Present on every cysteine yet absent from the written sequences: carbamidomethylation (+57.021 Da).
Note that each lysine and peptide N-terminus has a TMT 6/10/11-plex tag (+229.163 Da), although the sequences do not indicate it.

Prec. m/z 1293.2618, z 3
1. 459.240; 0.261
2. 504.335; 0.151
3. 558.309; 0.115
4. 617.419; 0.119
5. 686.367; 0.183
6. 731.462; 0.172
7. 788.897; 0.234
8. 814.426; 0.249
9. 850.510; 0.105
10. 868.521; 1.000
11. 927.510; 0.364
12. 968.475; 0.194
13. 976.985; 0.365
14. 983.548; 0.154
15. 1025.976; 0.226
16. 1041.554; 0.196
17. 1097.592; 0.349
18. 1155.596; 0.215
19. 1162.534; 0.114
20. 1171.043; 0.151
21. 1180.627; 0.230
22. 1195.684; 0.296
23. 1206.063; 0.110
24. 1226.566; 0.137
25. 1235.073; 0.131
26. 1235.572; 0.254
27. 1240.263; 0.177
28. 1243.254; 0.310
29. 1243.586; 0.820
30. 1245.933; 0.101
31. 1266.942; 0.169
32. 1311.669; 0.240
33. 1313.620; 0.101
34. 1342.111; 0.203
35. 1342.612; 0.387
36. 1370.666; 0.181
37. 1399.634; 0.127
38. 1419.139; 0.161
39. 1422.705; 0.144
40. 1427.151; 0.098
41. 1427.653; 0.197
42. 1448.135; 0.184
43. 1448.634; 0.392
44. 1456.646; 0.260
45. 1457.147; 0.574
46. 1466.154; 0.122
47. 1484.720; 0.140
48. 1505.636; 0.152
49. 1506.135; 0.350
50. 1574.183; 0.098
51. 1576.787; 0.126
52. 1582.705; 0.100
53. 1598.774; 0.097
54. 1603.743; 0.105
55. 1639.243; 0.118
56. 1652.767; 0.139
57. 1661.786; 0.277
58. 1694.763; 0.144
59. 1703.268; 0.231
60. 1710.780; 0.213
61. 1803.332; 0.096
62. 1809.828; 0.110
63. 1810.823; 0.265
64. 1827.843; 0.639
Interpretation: NDVQQINNSQNNNDNYVHQMT[Phospho]NDHNIQK (very high)
Modified residues: phosphorylation on T21; Bond coverage: 18 of 27; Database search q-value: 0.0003; Measured neutral mass: 3876.764 Da
Peak labels: y5 = 868.521, b14 = 1827.843, b23-H3PO4 2+ 13C = 1457.147, b21-H3PO4 2+ 13C = 1342.612, y14-H3PO4 2+ = 976.985, b6 = 927.510, b23 2+ 13C = 1506.135, y7 = 1097.592, b14-NH3 = 1810.823, b2 = 459.240, b23-H3PO4 2+ = 1456.646, b19 2+ 13C = 1235.572, b5 = 814.426, y9-H3PO4 = 1311.669, y11-H3PO4 2+ = 788.897, y8-H3PO4 = 1180.627, y14 2+ = 1025.976, b8 = 1155.596, b21-H3PO4 2+ = 1342.111, y22-H3PO4 2+ 13C = 1427.653, b7 = 1041.554, b4 = 686.367, y4 = 731.462, y6 = 983.548, b23 2+ = 1505.636, b18 2+ = 1171.043, y2 = 504.335, b11 = 1484.720, b19-NH3 2+ = 1226.566, b19 2+ = 1235.073, y11-H3PO4 = 1576.787, y3 = 617.419, b3 = 558.309, b18-NH3 2+ = 1162.534, b14-H2O = 1809.828, y22-H3PO4 2+ = 1427.151, b12 = 1598.774

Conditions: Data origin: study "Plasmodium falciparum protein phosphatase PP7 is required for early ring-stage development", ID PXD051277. The biological source of the sample is Plasmodium falciparum 3D7. Recorded for this sample: strain: 3D7 DiCre PP7-HA:loxP; material: schizonts (saponin-lysed parasite pellet); medium: RPMI 1640 with Albumax II in human erythrocytes; extract: SMOAC phosphopeptide enrichment, basic reversed-phase fractionation; tmt channels: vehicle (DMSO) vs rapamycin-induced PP7 disruption, 5 each; fraction: fraction 4. The digestion used trypsin. The mass spectrometer used was Orbitrap Eclipse, with CID as the fragmentation method.